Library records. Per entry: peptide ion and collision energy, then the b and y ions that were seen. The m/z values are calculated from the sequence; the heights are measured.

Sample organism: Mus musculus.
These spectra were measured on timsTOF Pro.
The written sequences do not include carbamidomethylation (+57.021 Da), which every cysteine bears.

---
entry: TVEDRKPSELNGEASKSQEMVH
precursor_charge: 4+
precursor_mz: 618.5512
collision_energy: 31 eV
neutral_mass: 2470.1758
masses: [663.836, 457.241, 429.711, 871.439, 658.799, 521.762, 601.777, 578.304, 601.294, 807.392, 823.378, 913.474, 728.357, 763.876, 445.193, 413.725, 715.341, 1042.516, 573.266, 858.414, 1016.483, 643.287, 945.446, 730.319, 729.389]
heights: [100, 71, 69, 65, 63, 56, 52, 50, 48, 48, 44, 43, 42, 42, 40, 39, 38, 34, 32, 31, 30, 29, 19, 18, 16]
label: ["b12++", "b8++", "y7++", "b16++", "y12++", "b9++", "y11++", "b10++", "b5", "b15++", "y15++", "b8", "b13++", "b14++", "b4", "b7++", "y13++", "b9", "y10++", "y7", "y9", "y5", "y8", "y6", "b6"]

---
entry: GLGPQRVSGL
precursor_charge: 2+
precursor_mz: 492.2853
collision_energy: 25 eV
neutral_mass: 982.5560
masses: [813.458, 852.469, 531.325, 659.383, 795.447, 756.436, 708.415, 375.224]
heights: [100, 51, 48, 47, 43, 40, 38, 36]
label: ["y8", "b9", "y5", "y6", "b8", "y7", "b7", "y4"]

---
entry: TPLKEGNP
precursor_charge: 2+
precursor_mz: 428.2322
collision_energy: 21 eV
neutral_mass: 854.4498
masses: [657.357, 569.329, 754.409, 544.273, 626.351, 740.394]
heights: [100, 95, 92, 86, 81, 57]
label: ["y6", "b5", "y7", "y5", "b6", "b7"]

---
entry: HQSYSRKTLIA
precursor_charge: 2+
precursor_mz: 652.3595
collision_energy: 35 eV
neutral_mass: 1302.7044
masses: [759.353, 701.467, 353.157, 1101.580, 887.448, 951.562, 988.496, 788.499, 1038.594]
heights: [100, 80, 73, 51, 24, 24, 24, 13, 13]
label: ["b6", "y6", "b3", "b9", "b7", "y8", "b8", "y7", "y9"]

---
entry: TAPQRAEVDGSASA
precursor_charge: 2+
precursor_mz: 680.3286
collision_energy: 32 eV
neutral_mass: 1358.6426
masses: [754.384, 507.205, 853.453, 392.178, 962.454, 606.273, 735.316, 968.480, 806.353, 1025.501, 625.342, 554.305]
heights: [100, 85, 76, 73, 68, 50, 49, 48, 40, 36, 25, 22]
label: ["b7", "y6", "b8", "y5", "y10", "y7", "y8", "b9", "y9", "b10", "b6", "b5"]

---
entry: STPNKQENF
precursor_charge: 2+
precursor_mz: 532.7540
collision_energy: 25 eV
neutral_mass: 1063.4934
masses: [876.421, 779.368, 785.379, 409.172, 656.336, 665.325, 899.422, 537.230, 400.183, 528.278, 977.469]
heights: [100, 24, 20, 16, 16, 15, 15, 13, 13, 11, 7]
label: ["y7", "y6", "b7", "y3", "b6", "y5", "b8", "y4", "b4", "b5", "y8"]

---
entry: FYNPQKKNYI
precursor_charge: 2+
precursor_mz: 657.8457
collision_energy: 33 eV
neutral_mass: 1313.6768
masses: [890.509, 537.303, 425.182, 295.165, 409.208, 778.388, 311.139, 1020.526, 1004.552, 522.235, 793.457, 650.293, 665.398, 906.483]
heights: [100, 62, 48, 41, 38, 38, 37, 37, 34, 30, 19, 17, 16, 7]
label: ["y7", "y4", "b3", "y2", "y3", "b6", "b2", "b8", "y8", "b4", "y6", "b5", "y5", "b7"]

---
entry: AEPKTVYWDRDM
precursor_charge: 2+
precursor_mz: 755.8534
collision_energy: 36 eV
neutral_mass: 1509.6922
masses: [536.213, 527.282, 722.293, 1085.472, 885.356, 984.424, 421.186, 789.414, 626.351]
heights: [100, 96, 84, 79, 75, 63, 56, 47, 35]
label: ["y4", "b5", "y5", "y8", "y6", "y7", "y3", "b7", "b6"]